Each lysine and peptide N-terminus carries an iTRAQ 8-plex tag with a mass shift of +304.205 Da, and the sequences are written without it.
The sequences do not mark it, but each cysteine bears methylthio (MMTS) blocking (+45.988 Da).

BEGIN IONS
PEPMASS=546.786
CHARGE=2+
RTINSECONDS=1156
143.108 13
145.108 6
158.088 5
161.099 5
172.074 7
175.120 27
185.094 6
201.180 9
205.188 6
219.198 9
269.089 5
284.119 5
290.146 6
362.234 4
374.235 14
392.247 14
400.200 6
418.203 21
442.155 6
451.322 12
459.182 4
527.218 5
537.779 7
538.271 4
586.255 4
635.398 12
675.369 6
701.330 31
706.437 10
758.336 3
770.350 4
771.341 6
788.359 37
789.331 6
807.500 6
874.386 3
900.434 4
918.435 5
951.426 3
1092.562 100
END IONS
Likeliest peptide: SPADQDR
Probability: 90%
Modified residues: only the fixed ones | Explained intensity: 52% | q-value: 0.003 | Precursor neutral mass: 1091.557 Da | Residues whose order the peaks leave open: P2-D4
Peak labels: 1092.56 [prec] | 701.33 [y(6)] | 175.12 [y(1)] | 418.20 [y(3)] | 392.25 [b(1)] | 537.78 [prec-H2O^2+] | 400.20 [y(3)-H2O] | 675.37 [b(4)] | 290.15 [y(2)] | 918.44 [b(6)] | 900.43 [b(6)-H2O] | 538.27 [prec-NH3^2+] | 586.26 [y(5)-H2O]

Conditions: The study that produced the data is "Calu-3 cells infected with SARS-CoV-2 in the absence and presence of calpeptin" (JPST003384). Source species: Homo sapiens. Recorded for this sample: strain: Calu-3; material: cells. Digestion was done with trypsin. The mass spectrometer was TripleTOF 5600.